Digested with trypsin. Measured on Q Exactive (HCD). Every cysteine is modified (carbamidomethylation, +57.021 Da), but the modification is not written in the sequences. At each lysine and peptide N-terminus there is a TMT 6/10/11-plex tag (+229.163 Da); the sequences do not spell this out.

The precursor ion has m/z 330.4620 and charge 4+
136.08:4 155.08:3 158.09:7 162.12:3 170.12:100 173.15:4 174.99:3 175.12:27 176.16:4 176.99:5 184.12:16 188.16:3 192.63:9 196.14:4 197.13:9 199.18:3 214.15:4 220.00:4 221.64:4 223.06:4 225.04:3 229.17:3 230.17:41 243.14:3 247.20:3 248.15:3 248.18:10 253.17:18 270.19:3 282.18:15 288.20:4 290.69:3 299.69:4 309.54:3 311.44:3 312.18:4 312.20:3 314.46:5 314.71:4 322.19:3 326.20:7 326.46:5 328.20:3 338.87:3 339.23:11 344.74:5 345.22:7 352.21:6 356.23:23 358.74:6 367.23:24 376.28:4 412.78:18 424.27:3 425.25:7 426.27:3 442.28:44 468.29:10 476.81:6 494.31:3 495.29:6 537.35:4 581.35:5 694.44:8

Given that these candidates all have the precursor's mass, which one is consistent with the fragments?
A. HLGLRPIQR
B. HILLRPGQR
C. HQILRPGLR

The answer is C, HQILRPGLR. Match counts for b and y ions: 4 for A, 5 for B and 13 for C.

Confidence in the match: 0.99
Peaks accounted for:
y1 +R 175.12
y2 +L 288.20
y3 +G 345.22
y4 +P 442.28
y4^2 221.64
y5^2 +R 299.69
y6^2 +L 356.23
y7^2 +I 412.78
y8^2 +Q 476.81
b1 +H 367.23
b1^2 184.12
b2 +Q 495.29
b2^2 248.15
y1-NH3 158.09
y2-H2O 270.19
y3-NH3 328.20
y4-H2O 424.27
y4-NH3 425.25
y5-NH3 581.35
y6-NH3 694.44
y8-NH3^2 468.29
a1 339.23
precursor-NH3^4 326.20
int(PG) 155.08
cleaved tag 230.17
precursor-NH3^4 isotope 326.46